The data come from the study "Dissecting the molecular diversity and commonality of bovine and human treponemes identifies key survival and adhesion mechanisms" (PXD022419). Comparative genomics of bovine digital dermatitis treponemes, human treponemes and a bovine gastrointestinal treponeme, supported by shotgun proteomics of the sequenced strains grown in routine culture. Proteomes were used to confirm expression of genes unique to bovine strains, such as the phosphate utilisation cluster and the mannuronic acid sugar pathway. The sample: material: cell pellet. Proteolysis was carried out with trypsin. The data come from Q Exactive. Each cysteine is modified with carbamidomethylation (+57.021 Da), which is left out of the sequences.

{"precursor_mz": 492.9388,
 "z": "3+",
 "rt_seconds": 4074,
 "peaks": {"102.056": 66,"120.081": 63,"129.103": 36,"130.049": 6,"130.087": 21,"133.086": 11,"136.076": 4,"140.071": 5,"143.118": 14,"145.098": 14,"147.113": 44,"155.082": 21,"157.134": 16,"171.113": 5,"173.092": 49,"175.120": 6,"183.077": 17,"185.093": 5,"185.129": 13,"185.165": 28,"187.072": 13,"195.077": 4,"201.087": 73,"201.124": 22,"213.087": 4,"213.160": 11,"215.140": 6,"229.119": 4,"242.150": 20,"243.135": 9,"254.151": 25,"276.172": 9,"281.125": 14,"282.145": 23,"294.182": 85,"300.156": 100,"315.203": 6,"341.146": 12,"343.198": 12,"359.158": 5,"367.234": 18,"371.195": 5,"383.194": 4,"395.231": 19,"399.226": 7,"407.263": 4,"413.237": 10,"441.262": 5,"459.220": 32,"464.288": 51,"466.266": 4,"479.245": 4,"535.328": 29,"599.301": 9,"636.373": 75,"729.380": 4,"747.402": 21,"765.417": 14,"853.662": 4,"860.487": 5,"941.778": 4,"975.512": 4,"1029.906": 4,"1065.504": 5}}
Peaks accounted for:
b3	300.156
y2	294.182
y6	636.373
b2	201.087
a1	102.056
imm(F)	120.081
y4	464.288
a2	173.092
y1	147.113
y1-H2O	129.103
y5	535.328
internal VI-CO	185.165
b3-H2O	282.145
internal DL-CO	201.124
y7-H2O	747.402
y1-NH3	130.087
internal AGL	242.150
b4-H2O	395.231
b2-H2O	183.077
internal IA-CO	157.134
internal AV-CO	143.118
y7	765.417
internal AD	187.072
internal IA	185.129
internal TAGL	343.198
internal VI	213.160
b4	413.237
internal LE	243.135
b6	599.301
y2-H2O	276.172
internal VIAD	399.226
internal LE-CO	215.140
y8-H2O	860.487
internal ETAG	359.158
internal AV	171.113
y9-H2O	975.512
y3	407.263
internal DL	229.119
b5-H2O	466.266
Hits: {"EAVIADLETAGLFK": "secure"}
Modified residues: none | Calculated mass: 1475.7872 Da | Precursor mass error: +5.0 ppm | Matched intensity: 82% | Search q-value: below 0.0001 | Source protein: Valine--tRNA ligase (valS, A0AA87NSA3) | Observed mass: 1475.795 Da